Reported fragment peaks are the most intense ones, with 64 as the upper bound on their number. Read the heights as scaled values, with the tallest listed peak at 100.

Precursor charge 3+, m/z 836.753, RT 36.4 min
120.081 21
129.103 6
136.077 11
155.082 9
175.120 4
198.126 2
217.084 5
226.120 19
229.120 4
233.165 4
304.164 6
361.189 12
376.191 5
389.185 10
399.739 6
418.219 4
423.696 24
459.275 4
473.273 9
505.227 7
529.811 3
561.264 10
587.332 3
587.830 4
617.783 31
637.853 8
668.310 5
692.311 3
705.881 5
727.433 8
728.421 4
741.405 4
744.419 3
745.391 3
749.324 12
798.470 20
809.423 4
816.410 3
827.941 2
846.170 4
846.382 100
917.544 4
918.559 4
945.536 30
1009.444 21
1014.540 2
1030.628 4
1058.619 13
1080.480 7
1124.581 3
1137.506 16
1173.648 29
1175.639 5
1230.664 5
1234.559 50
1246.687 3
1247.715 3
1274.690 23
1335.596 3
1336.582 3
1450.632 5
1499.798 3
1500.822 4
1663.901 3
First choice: FNRPVLAFIDTPGAYPGMGAEER
Confidence: 0.99
Mods: none
Chemical formula: C113H170N30O33S
Calculated mass: 2507.2267 Da
Cleavages seen: 16 of 22
Neutral mass: 2507.237 Da
Stretches of unproven order: F1-R3, P4-L6, G19-E21
Marked peaks:
175.120,y1
304.164,y2
561.264,y5
692.311,y6
749.324,y7
846.382,y8
423.696,y8++
1009.444,y9
505.227,y9++
1080.480,y10
1137.506,y11
1234.559,y12
617.783,y12++
1335.596,y13
668.310,y13++
1450.632,y14
418.219,b3
727.433,b6
798.470,b7
399.739,b7++
945.536,b8
473.273,b8++
1058.619,b9
529.811,b9++
1173.648,b10
587.332,b10++
1274.690,b11
637.853,b11++
1499.798,b14
705.881,b13-H2O++
741.405,b14-H2O++
917.544,a8
1030.628,a9
155.082,internal-PG
217.084,internal-DT
226.120,internal-PGA
229.120,internal-ID
376.191,internal-FID
389.185,internal-PGAY
120.081,Imm-F
136.077,Imm-Y
587.830,b10++ 13C

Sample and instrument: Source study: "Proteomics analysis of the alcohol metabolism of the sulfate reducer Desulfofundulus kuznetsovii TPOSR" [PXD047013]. Origin (species): Desulfofundulus sp. TPOSR. Recorded for this sample: strain: TPOSR (DSM 110707); genome: GCF_011393055.1; material: cells; treatment: lactate (20 mM) as electron donor; time: mid-exponential phase. Proteins were digested with trypsin. Mass spectrometer Orbitrap Exploris 480, fragmentation HCD.